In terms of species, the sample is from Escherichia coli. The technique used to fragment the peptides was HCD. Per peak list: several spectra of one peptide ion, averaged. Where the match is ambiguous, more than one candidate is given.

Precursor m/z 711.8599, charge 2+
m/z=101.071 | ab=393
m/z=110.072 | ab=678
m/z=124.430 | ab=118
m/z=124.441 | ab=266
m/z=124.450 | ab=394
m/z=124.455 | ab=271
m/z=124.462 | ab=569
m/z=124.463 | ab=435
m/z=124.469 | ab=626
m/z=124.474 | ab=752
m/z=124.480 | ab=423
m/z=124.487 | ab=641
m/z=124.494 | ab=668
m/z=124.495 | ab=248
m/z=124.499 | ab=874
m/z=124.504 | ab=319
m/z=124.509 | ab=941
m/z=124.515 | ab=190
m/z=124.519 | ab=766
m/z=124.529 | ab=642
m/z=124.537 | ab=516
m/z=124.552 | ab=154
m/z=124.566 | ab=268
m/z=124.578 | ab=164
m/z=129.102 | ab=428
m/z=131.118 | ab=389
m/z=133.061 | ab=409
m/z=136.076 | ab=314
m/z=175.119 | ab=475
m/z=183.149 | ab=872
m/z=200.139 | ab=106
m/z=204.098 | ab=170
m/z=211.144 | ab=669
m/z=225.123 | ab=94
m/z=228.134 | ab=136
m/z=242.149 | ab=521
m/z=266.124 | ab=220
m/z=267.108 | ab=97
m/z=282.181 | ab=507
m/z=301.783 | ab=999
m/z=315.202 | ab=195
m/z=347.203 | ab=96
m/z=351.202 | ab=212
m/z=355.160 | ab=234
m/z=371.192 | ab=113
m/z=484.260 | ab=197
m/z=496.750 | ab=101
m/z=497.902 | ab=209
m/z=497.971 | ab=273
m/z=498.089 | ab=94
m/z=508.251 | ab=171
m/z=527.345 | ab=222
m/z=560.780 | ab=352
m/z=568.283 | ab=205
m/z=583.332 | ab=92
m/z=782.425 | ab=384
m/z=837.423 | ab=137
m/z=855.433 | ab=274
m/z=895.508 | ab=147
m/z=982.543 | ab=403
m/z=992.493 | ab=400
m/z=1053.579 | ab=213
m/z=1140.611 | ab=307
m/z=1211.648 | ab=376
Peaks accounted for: 101.071 (imm(Q)); 110.072 (imm(H)); 133.061 (y1); 204.098 (y2); 225.123 (b2-NH3); 242.149 (b2); 371.192 (b3); 496.750 (b8++); 508.251 (b4); 560.780 (b9++); 568.283 (y5); 837.423 (b7-H2O); 855.433 (b7); 992.493 (b8)
Match: LQEHFTVHQVAN, near certain, 99%
Mods: none; Formula: C63H95N19O19; Theoretical neutral mass: 1421.7052 Da; Intensity explained: 17%; Backbone bonds with an ion: 8 of 11; Protein's organism: Escherichia coli; Order not fixed by the main ion series: L1-Q2, F5-V7